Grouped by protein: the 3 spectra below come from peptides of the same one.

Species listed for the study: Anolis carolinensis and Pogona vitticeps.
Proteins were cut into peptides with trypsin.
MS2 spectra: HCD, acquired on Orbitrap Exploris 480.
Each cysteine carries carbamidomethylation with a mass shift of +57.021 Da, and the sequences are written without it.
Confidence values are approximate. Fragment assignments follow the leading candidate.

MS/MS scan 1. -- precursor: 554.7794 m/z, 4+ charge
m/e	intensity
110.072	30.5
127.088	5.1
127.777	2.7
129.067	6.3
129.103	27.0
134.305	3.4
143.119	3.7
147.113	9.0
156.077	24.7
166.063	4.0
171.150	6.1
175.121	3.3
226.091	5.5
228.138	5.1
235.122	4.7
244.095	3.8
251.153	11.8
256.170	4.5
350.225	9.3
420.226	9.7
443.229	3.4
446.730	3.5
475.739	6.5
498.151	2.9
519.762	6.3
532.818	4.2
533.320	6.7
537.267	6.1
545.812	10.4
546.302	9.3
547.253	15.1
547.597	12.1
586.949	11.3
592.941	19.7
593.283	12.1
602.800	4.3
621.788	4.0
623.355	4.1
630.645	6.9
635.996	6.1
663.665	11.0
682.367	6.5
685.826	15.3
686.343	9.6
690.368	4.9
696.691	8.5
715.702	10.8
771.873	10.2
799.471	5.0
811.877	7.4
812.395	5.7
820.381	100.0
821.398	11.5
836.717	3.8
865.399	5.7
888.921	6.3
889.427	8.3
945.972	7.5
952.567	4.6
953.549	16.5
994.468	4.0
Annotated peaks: 110.072 (imm. H); 129.067 (b2); 175.121 (y1); 228.138 (b3); 235.122 (internal HP); 244.095 (internal QD); 251.153 (internal LH); 256.170 (internal GVV); 350.225 (internal VLH); 420.226 (y4); 475.739 (y8++); 547.253 (y14+++); 592.941 (y15+++); 621.788 (y10++); 630.645 (y16+++); 663.665 (y17+++); 685.826 (y11++); 696.691 (y18+++); 715.702 (y19+++); 771.873 (y13++); 811.877 (y14-NH3++); 820.381 (y14++); 888.921 (y15++); 889.427 (y15++ isotope)
Ranked matches: {"AGVVLHPGDKYEMRQDGTSR": 0.99}

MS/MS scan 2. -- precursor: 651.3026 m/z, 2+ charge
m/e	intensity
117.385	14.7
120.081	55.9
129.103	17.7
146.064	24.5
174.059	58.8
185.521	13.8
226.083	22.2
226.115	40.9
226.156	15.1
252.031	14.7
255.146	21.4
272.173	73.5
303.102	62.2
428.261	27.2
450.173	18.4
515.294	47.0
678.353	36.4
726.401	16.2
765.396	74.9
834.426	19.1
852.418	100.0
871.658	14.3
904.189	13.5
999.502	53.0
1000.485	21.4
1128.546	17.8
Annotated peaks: 120.081 (imm. F); 146.064 (a1); 174.059 (b1); 255.146 (y2-NH3); 272.173 (y2); 303.102 (b2); 428.261 (y4); 450.173 (b3); 515.294 (y5); 678.353 (y6); 765.396 (y7); 834.426 (y8-H2O); 852.418 (y8); 999.502 (y9); 1128.546 (y10)
Ranked matches: {"[+42.0106]-MEFSSYSGVPR": 0.90}

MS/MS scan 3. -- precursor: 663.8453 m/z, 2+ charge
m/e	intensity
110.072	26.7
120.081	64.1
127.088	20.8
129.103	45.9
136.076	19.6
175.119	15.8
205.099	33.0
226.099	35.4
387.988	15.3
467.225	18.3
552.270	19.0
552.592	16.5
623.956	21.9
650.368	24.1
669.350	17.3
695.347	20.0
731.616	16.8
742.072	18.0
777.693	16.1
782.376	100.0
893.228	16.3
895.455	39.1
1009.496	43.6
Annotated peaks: 120.081 (imm. F); 136.076 (imm. Y); 175.119 (y1); 205.099 (b2); 467.225 (y3); 695.347 (y5); 782.376 (y6); 895.455 (y7); 1009.496 (y8)
Ranked matches: {"FGLNLSLDYER": 0.99}

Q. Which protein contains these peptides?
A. Obscurin isoform X1 (OBSCN, A0ABM5GMK9, Pogona vitticeps).